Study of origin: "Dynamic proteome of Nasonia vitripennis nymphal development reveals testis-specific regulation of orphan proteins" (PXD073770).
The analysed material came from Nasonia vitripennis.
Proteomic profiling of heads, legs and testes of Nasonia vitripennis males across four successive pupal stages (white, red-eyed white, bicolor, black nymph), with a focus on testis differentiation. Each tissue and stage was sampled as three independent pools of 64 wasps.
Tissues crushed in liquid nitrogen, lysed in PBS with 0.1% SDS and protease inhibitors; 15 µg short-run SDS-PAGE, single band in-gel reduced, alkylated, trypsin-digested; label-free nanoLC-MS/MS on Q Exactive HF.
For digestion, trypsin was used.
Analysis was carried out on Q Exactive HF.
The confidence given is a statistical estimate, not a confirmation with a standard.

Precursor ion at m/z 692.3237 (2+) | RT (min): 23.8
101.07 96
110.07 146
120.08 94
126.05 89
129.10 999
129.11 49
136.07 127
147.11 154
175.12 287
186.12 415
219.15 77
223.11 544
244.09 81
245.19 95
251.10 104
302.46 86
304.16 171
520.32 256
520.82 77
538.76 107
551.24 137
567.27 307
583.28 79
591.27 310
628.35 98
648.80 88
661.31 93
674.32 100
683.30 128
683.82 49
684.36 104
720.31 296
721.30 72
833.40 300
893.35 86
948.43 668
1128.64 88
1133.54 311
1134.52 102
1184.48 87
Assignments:
m/z 175.12: y1
m/z 304.16: y2
m/z 591.27: y5
m/z 720.31: y6
m/z 833.40: y7
m/z 948.43: y8
m/z 538.76: y9++
m/z 1133.54: y10
m/z 567.27: y10++
m/z 648.80: y11++
m/z 251.10: b2
m/z 551.24: b5
m/z 223.11: a2
m/z 683.82: p-NH3++
m/z 186.12: GK internal
m/z 129.11: Imm-R
m/z 136.07: Imm-Y
ID: SYGKDLESAEER
Estimated probability: 99%
Modifications: none | Chemical formula: C57H90N16O24 | Theoretical neutral mass: 1382.6314 Da | Error: +1.1 ppm | Share of listed intensity explained: 57% | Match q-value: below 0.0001 | Taxon: Nasonia vitripennis